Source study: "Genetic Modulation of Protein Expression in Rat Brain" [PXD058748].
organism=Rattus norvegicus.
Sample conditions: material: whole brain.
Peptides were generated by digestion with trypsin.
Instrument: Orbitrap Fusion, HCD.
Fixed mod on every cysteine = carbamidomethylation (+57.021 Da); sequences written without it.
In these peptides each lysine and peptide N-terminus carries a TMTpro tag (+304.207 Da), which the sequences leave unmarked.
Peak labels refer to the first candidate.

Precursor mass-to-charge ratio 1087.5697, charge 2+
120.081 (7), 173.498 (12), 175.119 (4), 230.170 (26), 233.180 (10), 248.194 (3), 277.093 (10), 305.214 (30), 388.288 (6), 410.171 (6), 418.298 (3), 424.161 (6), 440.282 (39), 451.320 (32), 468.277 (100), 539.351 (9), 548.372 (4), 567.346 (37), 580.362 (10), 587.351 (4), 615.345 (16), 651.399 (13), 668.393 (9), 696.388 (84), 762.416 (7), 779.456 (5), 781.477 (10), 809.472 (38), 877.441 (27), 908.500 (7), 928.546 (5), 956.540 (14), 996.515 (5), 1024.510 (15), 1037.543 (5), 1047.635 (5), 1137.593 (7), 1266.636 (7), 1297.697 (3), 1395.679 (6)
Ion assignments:
| m/z | ion |
|---|---|
| 468.277 | b1 |
| 440.282 | a1 |
| 451.320 | y1 |
| 305.214 | intact tag |
| 877.441 | b4 |
| 615.345 | b2 |
| 1024.510 | b5 |
| 651.399 | y3 |
| 580.362 | y2 |
| 908.500 | y5 |
| 120.081 | imm. F |
| 762.416 | b3 |
| 1137.593 | b6 |
| 1266.636 | b7 |
| 410.171 | int. FFD |
| 1395.679 | b8 |
| 779.456 | y4 |
| 996.515 | a5 |
| 1037.543 | y6 |
| 587.351 | a2 |
| 1297.697 | y8 |
Peptide candidates:
1. YFFDFLEEQAEK 99%
Modifications: only the fixed ones; Formula: C91[13C]14H150N16[15N]4O29; Calculated mass: 2173.1229 Da; Mass error: +0.9 ppm; Matched intensity: 54%